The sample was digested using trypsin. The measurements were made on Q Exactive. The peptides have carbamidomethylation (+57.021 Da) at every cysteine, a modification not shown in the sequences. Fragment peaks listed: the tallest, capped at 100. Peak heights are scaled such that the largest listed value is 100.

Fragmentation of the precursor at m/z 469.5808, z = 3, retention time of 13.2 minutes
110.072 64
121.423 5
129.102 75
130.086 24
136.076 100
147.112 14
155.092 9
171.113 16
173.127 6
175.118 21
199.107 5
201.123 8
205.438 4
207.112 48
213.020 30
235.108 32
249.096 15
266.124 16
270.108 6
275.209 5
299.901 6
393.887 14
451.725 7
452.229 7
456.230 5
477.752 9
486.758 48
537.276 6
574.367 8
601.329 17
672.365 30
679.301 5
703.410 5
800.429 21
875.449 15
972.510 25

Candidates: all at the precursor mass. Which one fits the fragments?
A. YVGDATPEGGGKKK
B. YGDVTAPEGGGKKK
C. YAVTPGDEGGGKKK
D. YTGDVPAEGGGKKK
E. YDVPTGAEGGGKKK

C. Ion types: b and y; matched: 4 for A, 4 for B, 9 for C, 4 for D and 4 for E.

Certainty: 99%
Matched peaks: 129.102: y1-H2O; 130.086: y1-NH3; 136.076: imm. Y; 147.112: y1; 171.113: internal AV; 173.127: internal VT-CO; 199.107: internal TP; 201.123: internal VT; 207.112: a2; 235.108: b2; 270.108: internal PGD; 275.209: y2; 477.752: y10-H2O++; 486.758: y10++; 537.276: y11++; 574.367: y6; 703.410: y7; 800.429: y8-H2O; 875.449: y9; 972.510: y10